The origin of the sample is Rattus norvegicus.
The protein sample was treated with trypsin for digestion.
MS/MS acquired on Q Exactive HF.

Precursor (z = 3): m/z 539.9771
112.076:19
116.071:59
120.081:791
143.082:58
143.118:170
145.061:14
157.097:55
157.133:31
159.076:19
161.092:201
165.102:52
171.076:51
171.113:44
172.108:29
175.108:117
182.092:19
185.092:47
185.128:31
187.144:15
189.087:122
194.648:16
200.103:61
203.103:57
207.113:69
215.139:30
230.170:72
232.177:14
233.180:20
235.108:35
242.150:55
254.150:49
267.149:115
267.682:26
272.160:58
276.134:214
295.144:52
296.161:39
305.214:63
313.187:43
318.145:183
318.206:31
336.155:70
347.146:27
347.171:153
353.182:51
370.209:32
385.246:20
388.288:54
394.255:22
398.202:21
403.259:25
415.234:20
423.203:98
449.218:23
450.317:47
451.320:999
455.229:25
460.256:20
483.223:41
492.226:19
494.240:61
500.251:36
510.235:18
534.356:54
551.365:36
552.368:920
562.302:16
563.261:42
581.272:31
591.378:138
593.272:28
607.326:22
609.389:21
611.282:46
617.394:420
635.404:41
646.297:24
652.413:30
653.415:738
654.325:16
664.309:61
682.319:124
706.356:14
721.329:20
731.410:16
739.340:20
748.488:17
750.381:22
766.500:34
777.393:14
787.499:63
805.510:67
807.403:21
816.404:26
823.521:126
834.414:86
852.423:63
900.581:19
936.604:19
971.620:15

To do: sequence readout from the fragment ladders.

Precursor: m/z 539.9771; charge: 3+; neutral mass: 1616.909 Da.

Take water plus a proton (19.018) as the start and read the y series from the C-terminus:
y1 451.320: +432.302 = K(+304.21)
y2 552.368: +101.048 = T
y3 653.415: +101.047 = T
y4 766.500: +113.085 = L/I
y5 823.521: +57.021 = G
y6 936.604: +113.083 = L/I
Beyond the last y ion, up to the whole peptide (MH+): 681.31 = unidentified residues

b ladder (N-terminus first), start = proton (1.007):
b2 189.087: +188.080 = a gap consistent with G + M, or S + T
b3 336.155: +147.068 = F
b4 483.223: +147.068 = F
b5 611.282: +128.059 = Q
b6 682.319: +71.037 = A
b8 852.423: +170.104 = a gap consistent with A + V, or G + L/I

These singly charged ions give only part of the sequence: [188.080]FFQALGLTTK[+304.2071]. Mass does not tell L from I, so L stands for either.

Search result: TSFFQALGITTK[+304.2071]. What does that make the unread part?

TS accounts for the 188.080 gap (calc. 188.080).
Its calculated mass is 1616.910 Da, and the precursor gives 1616.909.

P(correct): 99%
Fragment assignments: y1 at 451.32, y2 at 552.37, y3 at 653.42, y4 at 766.50, y5 at 823.52, y6 at 936.60, b2 at 189.09, b3 at 336.16, b4 at 483.22, b5 at 611.28, b6 at 682.32, b8 at 852.42, y2-H2O at 534.36, y2-H2O^2+ at 267.68, y3-H2O at 635.40, y3-H2O^2+ at 318.21, y4-H2O at 748.49, y5-H2O at 805.51, y5-H2O^2+ at 403.26, b2-H2O at 171.08, b3-H2O at 318.15, b5-H2O at 593.27, b6-H2O at 664.31, b7-H2O at 777.39, b8-H2O at 834.41, a2 at 161.09, a4 at 455.23, a6 at 654.33, int(LG-CO) at 143.12, int(AL-CO) at 157.13, int(LG) at 171.11, int(QA-CO) at 172.11, int(TT-CO) at 175.11, int(TT-H2O) at 185.09, int(AL) at 185.13, int(IT-CO) at 187.14, int(QA) at 200.10, int(TT) at 203.10, int(SF-CO) at 207.11, int(IT) at 215.14, int(SF) at 235.11, int(ALG) at 242.15, int(GIT-H2O) at 254.15, int(FF-CO) at 267.15, int(GIT) at 272.16, int(FQ) at 276.13, int(FF) at 295.14, int(QAL) at 313.19, int(FQA) at 347.17, int(QALG) at 370.21, int(LGIT) at 385.25, int(FFQ) at 423.20, int(FQAL) at 460.26, int(FFQA) at 494.24, int(SFFQ) at 510.24, immonium F at 120.08, tag ion at 305.21